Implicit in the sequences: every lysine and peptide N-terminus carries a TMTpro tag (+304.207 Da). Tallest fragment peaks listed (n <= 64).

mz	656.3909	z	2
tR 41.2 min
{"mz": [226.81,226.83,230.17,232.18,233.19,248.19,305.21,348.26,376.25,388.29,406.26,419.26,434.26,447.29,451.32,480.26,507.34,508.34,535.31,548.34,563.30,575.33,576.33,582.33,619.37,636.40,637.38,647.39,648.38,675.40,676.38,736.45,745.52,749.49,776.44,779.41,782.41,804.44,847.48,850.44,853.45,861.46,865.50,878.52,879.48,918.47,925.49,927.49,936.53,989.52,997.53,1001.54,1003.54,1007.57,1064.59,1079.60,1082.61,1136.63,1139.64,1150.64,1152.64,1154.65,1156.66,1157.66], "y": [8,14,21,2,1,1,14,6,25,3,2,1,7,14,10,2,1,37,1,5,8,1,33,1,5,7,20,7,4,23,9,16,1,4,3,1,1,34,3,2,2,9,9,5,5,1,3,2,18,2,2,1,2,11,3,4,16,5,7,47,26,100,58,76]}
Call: AAEVEGK (confident)
Chemical formula: C45[13C]14H100N10[15N]4O18
Calculated mass: 1310.7691 Da
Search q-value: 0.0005
Assignments: 508.34 y2, 804.44 b5, 576.33 b3, 376.25 b1, 675.40 b4, 637.38 y3, 936.53 y6, 736.45 y4, 305.21 tag ion, 447.29 b2, 451.32 y1, 861.46 b6, 865.50 y5, 647.39 precursor-H2O 2+, 348.26 a1, 548.34 a3, 619.37 y3-H2O, 776.44 a5, 847.48 y5-H2O

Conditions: The peptides come from proteins digested with trypsin. Run on Orbitrap Fusion Lumos.